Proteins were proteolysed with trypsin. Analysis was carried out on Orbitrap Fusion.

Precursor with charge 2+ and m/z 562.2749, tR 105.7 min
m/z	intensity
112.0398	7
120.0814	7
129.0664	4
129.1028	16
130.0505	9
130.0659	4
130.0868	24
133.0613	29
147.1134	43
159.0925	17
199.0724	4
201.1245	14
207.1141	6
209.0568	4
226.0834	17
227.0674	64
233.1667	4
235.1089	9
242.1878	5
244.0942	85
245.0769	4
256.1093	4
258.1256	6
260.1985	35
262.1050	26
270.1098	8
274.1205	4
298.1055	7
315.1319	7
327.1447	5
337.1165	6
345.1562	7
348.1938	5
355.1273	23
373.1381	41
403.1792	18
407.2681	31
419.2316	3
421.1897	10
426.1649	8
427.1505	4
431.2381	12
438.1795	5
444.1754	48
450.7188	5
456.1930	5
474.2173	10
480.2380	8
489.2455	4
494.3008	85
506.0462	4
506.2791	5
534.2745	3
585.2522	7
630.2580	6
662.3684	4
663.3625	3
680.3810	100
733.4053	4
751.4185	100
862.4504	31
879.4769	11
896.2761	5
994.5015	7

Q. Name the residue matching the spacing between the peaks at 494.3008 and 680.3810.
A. The gap equals 186.0802 and corresponds to tryptophan (W), which has a residue mass of 186.0793.

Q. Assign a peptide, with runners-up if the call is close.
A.
1) [+42.0106]-SDQAWSFLK	0.99

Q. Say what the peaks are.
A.
- imm(F), 120.08
- y1-H2O, 129.10
- b1, 130.05
- y1-NH3, 130.09
- y1, 147.11
- imm(W), 159.09
- internal-SF-CO, 207.11
- b2-H2O, 227.07
- internal-SF, 235.11
- y2-H2O, 242.19
- internal-DQ, 244.09
- b2, 245.08
- internal-WS-H2O, 256.11
- internal-AW, 258.13
- y2, 260.20
- internal-WS, 274.12
- internal-DQA, 315.13
- internal-AWS-H2O, 327.14
- internal-AWS, 345.16
- internal-SFL, 348.19
- b3-H2O, 355.13
- b3, 373.14
- internal-WSF-H2O, 403.18
- y3, 407.27
- internal-WSF, 421.19
- b4-H2O, 426.16
- b4-NH3, 427.15
- y7-H2O^2, 431.24
- b4, 444.18
- y8-NH3^2, 489.25
- y4, 494.30
- internal-WSFL, 534.27
- b5, 630.26
- y5-H2O, 662.37
- y5, 680.38
- y6-H2O, 733.41
- y6, 751.42
- y7-NH3, 862.45
- y7, 879.48
- y8, 994.50

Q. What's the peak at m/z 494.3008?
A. m/z 494.3008 = y4; the last 4 residues (SFLK), charge 1+.

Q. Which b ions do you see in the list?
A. b1, b2, b3, b4 and b5.